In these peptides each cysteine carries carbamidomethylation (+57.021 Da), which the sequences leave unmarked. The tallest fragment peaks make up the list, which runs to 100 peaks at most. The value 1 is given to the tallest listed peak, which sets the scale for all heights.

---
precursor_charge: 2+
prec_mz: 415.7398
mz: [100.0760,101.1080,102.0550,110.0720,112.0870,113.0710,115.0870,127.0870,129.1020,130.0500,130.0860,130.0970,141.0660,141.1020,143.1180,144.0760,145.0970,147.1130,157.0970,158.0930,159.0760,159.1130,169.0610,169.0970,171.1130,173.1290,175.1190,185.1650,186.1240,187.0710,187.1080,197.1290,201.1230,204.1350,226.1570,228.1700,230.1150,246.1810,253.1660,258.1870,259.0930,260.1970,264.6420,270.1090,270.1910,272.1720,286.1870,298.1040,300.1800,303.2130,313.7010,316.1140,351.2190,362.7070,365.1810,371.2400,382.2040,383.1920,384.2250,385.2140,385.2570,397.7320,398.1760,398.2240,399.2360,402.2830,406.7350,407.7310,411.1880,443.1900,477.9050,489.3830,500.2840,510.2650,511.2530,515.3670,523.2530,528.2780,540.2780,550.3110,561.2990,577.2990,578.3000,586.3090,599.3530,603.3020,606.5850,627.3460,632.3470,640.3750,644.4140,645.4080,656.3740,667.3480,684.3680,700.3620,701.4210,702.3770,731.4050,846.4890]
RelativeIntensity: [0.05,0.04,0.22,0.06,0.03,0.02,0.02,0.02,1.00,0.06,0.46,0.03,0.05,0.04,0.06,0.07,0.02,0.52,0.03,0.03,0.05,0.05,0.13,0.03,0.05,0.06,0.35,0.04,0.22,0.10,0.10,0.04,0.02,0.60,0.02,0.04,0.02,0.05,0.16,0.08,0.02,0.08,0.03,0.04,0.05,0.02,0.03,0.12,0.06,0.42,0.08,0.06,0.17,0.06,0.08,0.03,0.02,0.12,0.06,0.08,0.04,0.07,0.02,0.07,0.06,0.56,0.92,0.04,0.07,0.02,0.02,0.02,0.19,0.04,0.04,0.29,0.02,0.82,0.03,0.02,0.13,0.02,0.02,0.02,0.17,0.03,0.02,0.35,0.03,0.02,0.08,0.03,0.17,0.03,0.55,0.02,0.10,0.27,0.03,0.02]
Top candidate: EGEIVKR
Conf.: 98%
Theoretical neutral mass: 829.4658 Da; Intensity explained: 32%; Backbone bonds with an ion: 6 of 6; Protein match: Glutathione peroxidase (C7S16_1185, A0AAW9D1B0); Residues: 119-125; Taxon: Burkholderia thailandensis; Measured neutral mass: 829.465 Da; Order not shown by the fragments: none
Ions assigned: 101.11 Imm-K, 102.06 a1, 112.09 Imm-R-NH3, 158.09 y1-NH3, 159.08 a2, 169.06 b2-H2O, 175.12 y1, 187.07 b2, 258.19 y4²⁺, 286.19 y2-NH3, 298.10 b3-H2O, 303.21 y2, 313.70 y5-H2O²⁺, 316.11 b3, 351.22 y6²⁺, 385.26 y3-NH3, 402.28 y3, 406.74 parent-H2O²⁺, 411.19 b4-H2O, 515.37 y4, 644.41 y5
Likely co-fragmented peptide: LREEVGK, charge 2, m/z 415.74; its peaks: 147.11 y1, 204.14 y2, 270.19 b2, 399.24 b3, 528.28 b4, 627.35 b5, 684.37 b6

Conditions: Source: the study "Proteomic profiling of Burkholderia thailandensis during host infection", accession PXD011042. Organisms in this study: Homo sapiens and Burkholderia thailandensis. The sample: extract: total lysate (input); fraction: gel band 9. Peptides were produced with trypsin as the protease. Instrument used: Q Exactive.